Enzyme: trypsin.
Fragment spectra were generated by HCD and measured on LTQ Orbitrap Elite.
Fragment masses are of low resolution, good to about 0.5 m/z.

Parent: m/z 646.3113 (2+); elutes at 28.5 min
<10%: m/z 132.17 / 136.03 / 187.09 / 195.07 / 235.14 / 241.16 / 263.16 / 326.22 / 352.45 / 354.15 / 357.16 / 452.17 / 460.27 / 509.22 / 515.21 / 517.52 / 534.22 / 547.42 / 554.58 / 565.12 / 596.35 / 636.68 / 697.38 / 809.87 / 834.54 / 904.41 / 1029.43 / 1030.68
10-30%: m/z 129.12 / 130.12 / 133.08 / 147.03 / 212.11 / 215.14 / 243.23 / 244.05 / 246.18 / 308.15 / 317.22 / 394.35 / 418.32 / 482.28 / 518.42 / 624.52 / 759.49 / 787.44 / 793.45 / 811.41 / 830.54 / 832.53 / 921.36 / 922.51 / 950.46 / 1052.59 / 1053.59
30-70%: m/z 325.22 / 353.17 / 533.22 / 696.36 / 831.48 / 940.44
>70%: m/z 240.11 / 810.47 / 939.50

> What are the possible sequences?
[Gln->pyro-Glu]-QQIENYDTAVK (confidence 99%)

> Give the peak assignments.
147.03 y1+; 246.18 y2+; 317.22 y3+; 418.32 y4+; 533.22 y5+; 696.36 y6+; 810.47 y7+; 939.50 y8+; 1052.59 y9+; 240.11 b2+; 353.17 b3+; 482.28 b4+; 596.35 b5+; 129.12 y1-H2O+; 1029.43 b9-NH3+; 212.11 a2+; 325.22 a3+; 136.03 Y immonium; 354.15 b3+ M+1; 534.22 y5+ M+1; 697.38 y6+ M+1; 811.41 y7+ M+1; 940.44 y8+ M+1; 1053.59 y9+ M+1

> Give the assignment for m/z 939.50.
m/z 939.50 represents y8+, namely the last 8 residues (ENYDTAVK), charge 1+.

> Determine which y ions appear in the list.
y1, y2, y3, y4, y5, y6, y7, y8 and y9.

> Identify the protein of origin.
ATP synthase subunit alpha (atpA, B8I577, Ruminiclostridium cellulolyticum), residues 17 to 27.

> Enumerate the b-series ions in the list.
b2, b3, b4 and b5.